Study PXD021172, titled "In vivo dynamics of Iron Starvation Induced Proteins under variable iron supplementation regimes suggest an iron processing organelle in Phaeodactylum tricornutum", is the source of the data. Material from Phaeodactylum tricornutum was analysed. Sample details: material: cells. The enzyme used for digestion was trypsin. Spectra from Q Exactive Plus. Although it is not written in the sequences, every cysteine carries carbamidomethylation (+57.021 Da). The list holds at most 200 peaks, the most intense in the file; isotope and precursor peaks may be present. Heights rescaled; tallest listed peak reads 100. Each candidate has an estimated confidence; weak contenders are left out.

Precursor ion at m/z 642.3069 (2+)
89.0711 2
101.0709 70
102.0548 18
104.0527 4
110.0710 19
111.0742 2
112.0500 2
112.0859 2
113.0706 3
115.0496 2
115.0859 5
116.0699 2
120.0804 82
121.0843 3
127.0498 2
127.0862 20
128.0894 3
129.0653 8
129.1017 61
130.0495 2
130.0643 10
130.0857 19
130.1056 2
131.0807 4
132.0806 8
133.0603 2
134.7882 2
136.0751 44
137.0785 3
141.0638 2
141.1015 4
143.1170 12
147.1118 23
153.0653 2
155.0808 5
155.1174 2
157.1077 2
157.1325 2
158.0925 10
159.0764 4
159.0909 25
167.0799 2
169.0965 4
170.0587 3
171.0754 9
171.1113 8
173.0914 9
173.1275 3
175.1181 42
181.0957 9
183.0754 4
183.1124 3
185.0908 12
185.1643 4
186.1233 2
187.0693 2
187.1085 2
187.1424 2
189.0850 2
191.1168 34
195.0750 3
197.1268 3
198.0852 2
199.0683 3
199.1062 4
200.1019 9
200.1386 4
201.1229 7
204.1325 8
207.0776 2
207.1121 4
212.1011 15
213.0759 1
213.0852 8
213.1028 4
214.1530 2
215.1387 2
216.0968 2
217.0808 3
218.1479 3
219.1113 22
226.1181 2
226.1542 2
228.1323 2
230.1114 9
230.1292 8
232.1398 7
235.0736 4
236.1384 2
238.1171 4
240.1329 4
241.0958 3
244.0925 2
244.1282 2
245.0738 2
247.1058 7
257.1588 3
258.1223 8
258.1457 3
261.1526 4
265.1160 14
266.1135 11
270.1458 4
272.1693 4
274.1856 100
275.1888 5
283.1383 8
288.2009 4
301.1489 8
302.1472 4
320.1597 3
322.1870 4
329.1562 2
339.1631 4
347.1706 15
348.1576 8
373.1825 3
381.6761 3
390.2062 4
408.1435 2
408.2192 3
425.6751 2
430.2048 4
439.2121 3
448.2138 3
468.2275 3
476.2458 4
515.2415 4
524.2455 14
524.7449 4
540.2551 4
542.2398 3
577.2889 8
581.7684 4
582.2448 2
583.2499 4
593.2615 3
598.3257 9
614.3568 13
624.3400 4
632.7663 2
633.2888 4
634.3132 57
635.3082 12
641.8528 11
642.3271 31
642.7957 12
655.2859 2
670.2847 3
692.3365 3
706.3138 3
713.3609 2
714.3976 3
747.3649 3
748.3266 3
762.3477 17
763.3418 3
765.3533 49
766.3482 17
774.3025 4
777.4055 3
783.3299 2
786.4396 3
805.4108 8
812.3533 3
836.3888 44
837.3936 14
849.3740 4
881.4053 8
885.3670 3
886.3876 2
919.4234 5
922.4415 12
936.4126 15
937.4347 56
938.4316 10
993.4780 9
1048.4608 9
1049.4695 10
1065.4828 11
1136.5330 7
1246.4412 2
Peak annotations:
imm. Q	101.0709
imm. M	104.0527
imm. R-17	112.0859
imm. F	120.0804
imm. F M+1	121.0843
int. GT-28	131.0807
int. GT-18	141.0638
int. TA-18	155.0808
y1-18	157.1077
y1-17	158.0925
int. GT	159.0764
int. TS-18	171.0754
int. TA	173.0914
y1	175.1181
int. TS	189.0850
a2	191.1168
int. AQ	200.1019
int. QT-18	212.1011
int. QT-18 M+1	213.1028
b2	219.1113
int. QT	230.1114
y2-17	257.1588
y2	274.1856
y2 M+1	275.1888
int. AQT-18	283.1383
int. AQT	301.1489
b3-18	329.1562
b3	347.1706
b4-18	430.2048
b4	448.2138
y4	476.2458
y10-18^2	524.2455
y10-18^2 M+1	524.7449
y5	577.2889
y6	634.3132
y7-17	748.3266
y7	765.3533
y8	836.3888
y8 M+1	837.3936
y9-18	919.4234
y9	937.4347
y9 M+1	938.4316
y10-17	1048.4608
y10-17 M+1	1049.4695
y10	1065.4828
y11	1136.5330
Top candidate: FAQTAMGTSDVR
Confidence in the match: very high
Modified residues: none
Mass error: +1.3 ppm
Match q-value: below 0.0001
Observed mass: 1282.599 Da
Residues the ladder does not order: S9-D10